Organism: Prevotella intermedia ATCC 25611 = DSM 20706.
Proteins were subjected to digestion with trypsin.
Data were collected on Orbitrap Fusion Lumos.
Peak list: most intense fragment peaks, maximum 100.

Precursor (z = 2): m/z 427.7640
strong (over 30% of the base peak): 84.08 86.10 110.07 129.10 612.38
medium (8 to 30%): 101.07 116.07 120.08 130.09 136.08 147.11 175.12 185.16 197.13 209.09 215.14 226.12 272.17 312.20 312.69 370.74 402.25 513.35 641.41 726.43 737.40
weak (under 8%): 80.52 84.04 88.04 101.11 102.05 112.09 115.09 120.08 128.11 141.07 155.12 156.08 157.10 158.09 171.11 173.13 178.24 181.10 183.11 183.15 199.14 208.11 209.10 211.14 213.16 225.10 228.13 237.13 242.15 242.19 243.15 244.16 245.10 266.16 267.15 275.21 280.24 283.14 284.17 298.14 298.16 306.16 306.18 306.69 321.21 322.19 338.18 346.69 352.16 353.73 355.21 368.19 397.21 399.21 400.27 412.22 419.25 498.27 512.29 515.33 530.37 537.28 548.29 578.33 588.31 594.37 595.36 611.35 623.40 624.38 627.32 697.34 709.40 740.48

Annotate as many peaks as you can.
175.12: y1 +R, 402.25: y3 +LN, 515.33: y4 +L, 612.38: y5 +P, 306.69: y5²⁺, 726.43: y6 +N, 243.15: b2 +KN, 158.09: y1-NH3, 595.36: y5-NH3, 709.40: y6-NH3, 226.12: b2-NH3, 322.19: b3-H2O, 101.11: a1, 312.20: a3, 419.25: parent-NH3²⁺, 84.08: immonium K-NH3, 86.10: immonium L/I, 112.09: immonium R-NH3

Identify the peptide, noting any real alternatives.
#1 KNPLLNR - 99%